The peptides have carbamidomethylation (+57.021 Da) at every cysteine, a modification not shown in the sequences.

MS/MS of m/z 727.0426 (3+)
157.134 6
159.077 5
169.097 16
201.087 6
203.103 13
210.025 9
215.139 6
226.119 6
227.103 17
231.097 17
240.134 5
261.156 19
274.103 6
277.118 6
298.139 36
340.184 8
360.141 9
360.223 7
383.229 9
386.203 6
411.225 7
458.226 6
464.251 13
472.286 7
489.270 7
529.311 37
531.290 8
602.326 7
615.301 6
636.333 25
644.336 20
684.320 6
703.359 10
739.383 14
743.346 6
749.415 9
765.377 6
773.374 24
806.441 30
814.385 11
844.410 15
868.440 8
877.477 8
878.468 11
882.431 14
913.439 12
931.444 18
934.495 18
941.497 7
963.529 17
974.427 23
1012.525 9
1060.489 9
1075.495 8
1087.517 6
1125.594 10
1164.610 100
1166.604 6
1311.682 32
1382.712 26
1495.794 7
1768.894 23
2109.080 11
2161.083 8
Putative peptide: APEIGSEIAFPSLQHAAQANK (0.99)
Molecular formula: C96H151N27O31
Theoretical neutral mass: 2178.1069 Da
Mass error: -0.4 ppm
Intensity explained: 40%
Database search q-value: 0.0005
Protein: Protein CDV3 homolog (NEMVEDRAFT_v1g244991, A7SFV4)
Organism: Nematostella vectensis
Neutral mass: 2178.106 Da
Assigned peaks: 169.097 b2, 261.156 y2, 274.103 internal GSE, 298.139 b3, 340.184 internal PEI, 383.229 a4, 411.225 b4, 531.290 y5, 602.326 y6, 684.320 b7, 703.359 y20^3, 739.383 y7, 868.440 b9, 941.497 y18^2, 1164.610 y11, 1311.682 y12, 1382.712 y13, 1495.794 y14, 1768.894 y17

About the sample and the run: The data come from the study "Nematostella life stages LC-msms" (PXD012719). The sample derives from Nematostella vectensis. Protease for the digest: trypsin. These spectra were measured on Q Exactive. Fragment m/z values are singly charged equivalents where a charge could be assigned, and as recorded otherwise.